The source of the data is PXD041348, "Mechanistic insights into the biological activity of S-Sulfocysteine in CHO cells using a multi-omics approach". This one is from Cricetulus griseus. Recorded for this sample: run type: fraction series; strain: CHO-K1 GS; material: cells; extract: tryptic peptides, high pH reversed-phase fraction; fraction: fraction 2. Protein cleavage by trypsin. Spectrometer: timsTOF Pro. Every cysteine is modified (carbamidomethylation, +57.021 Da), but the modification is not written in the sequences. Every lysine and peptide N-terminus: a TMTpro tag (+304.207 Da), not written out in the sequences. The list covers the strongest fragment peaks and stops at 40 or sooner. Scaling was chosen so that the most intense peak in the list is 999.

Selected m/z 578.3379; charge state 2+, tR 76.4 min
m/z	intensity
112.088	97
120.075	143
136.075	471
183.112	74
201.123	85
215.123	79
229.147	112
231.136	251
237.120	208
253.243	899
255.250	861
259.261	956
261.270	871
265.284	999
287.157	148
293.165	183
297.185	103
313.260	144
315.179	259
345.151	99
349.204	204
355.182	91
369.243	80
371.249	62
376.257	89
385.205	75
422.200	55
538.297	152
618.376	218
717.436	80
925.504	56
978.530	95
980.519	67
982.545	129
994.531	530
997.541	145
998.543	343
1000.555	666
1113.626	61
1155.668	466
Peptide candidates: not identified